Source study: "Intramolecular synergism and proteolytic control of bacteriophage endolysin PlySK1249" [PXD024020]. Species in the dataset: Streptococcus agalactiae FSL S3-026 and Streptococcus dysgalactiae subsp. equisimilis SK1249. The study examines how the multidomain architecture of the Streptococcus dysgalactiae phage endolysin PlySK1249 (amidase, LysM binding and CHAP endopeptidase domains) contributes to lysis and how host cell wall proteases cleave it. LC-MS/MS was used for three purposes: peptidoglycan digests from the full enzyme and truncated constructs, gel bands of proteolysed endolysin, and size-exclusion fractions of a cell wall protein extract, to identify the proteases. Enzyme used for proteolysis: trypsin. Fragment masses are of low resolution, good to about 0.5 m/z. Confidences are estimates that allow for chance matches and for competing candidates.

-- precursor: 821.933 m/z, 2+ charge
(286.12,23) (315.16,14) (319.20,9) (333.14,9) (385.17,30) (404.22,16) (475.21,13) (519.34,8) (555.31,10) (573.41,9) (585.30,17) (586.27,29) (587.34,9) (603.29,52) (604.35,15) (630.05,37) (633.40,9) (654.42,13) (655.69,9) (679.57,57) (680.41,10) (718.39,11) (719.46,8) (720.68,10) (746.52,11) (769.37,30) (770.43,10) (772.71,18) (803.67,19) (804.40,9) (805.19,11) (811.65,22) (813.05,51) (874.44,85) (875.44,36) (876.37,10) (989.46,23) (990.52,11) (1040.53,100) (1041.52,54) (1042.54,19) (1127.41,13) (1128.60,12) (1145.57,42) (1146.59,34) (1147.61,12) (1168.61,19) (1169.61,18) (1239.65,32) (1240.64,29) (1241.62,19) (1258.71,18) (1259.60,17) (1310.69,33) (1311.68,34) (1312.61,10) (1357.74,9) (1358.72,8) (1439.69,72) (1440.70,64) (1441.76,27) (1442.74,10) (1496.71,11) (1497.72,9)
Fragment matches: y3 +EGK = 333.14 | y4 +A = 404.22 | y5 +A = 475.21 | y6 +Q = 603.29 | y7 +D = 718.39 | y8 +R = 874.44 | y9 +D = 989.46 | y11 +GV = 1145.57 | y11^2 = 573.41 | y12 +L = 1258.71 | y12^2 = 630.05 | y13 +V = 1357.74 | y13^2 = 679.57 | b2 +VW = 286.12 | b3 +V = 385.17 | b5 +LG = 555.31 | b6 +V = 654.42 | b7 +D = 769.37 | b9 +RD = 1040.53 | b10 +Q = 1168.61 | b11 +A = 1239.65 | b12 +A = 1310.69 | b13 +E = 1439.69 | b14 +G = 1496.71 | y3-H2O = 315.16 | y6-H2O = 585.30 | y6-NH3 = 586.27 | parent-H2O^2 = 813.05 | y6-NH3 isotope = 587.34 | y6 isotope = 604.35 | b7 isotope = 770.43 | y8 isotope = 875.44 | y9 isotope = 990.52 | b9 isotope = 1041.52 | y11 isotope = 1146.59 | y12 isotope = 1259.60 | b12 isotope = 1311.68 | y13 isotope = 1358.72 | b13 isotope = 1440.70 | b14 isotope = 1497.72
ID: VWVLGVDRDQAAEGK (confidence 0.99)
Modifications: none; Chemical formula: C72H115N21O23; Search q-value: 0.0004; Neutral mass: 1641.851 Da